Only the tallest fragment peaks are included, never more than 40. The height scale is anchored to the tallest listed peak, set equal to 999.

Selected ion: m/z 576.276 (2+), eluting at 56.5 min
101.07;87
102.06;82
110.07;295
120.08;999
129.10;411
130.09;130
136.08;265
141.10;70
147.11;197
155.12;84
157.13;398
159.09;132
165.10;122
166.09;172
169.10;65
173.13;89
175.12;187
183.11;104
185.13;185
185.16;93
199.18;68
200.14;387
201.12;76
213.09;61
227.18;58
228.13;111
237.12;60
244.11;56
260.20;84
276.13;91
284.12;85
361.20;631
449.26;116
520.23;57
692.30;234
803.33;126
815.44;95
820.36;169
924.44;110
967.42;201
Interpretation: ALFQDTDWR
Posterior probability: 99%
Molecular formula: C52H74N14O16
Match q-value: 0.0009
Source protein: Centromere/kinetochore protein zw10 (Zw10, Q9W4X9)
Position in protein: 705-713
Species: Drosophila melanogaster
Measured neutral mass: 1150.537 Da
Residues the ladder does not order: A1-L2, D5-D7
Assigned peaks: 175.12 = y1, 361.20 = y2, 692.30 = y5, 820.36 = y6, 967.42 = y7, 185.13 = b2, 803.33 = y6-NH3, 157.13 = a2, 276.13 = FQ internal, 101.07 = Imm-Q, 120.08 = Imm-F, 159.09 = Imm-W

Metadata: Sample species: Drosophila melanogaster. Digested with trypsin. Note that the data were acquired on Q Exactive with HCD fragmentation.